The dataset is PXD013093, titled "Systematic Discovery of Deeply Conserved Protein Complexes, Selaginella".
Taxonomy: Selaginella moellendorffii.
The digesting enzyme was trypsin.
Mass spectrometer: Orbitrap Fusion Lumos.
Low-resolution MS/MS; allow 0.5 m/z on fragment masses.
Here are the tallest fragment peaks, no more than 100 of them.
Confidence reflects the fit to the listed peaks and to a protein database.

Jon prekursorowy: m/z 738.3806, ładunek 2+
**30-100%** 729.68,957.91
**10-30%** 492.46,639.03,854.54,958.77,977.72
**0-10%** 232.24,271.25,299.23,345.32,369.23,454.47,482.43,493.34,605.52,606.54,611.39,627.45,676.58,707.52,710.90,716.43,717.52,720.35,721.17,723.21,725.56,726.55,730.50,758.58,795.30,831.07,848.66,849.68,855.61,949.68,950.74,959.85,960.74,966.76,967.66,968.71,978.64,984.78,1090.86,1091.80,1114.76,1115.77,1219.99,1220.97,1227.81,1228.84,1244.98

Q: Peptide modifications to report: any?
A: No reportable modification.

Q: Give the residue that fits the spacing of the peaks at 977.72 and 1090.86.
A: The difference is 113.14, which corresponds to leucine or isoleucine (L/I), residue mass 113.08.

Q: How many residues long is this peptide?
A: 12 residues in total.

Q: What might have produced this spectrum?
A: QQEIENEIFLGR - firm, 99%

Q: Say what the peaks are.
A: 345.32: y3, 492.46: y4, 605.52: y5, 848.66: y7, 977.72: y8, 1090.86: y9, 369.23: b3-NH3, 482.43: b4-NH3, 854.54: b7-NH3, 967.66: b8-NH3, 1114.76: b9-NH3, 1227.81: b10-NH3, 729.68: prec-H2O²⁺, 493.34: y4 isotope, 606.54: y5 isotope, 849.68: y7 isotope, 855.61: b7-NH3 isotope, 968.71: b8-NH3 isotope, 978.64: y8 isotope, 1091.80: y9 isotope, 1115.77: b9-NH3 isotope, 1228.84: b10-NH3 isotope

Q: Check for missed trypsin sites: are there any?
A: None present.

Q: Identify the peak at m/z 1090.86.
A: m/z 1090.86 corresponds to y9, i.e. the last 9 residues (IENEIFLGR), charge 1+.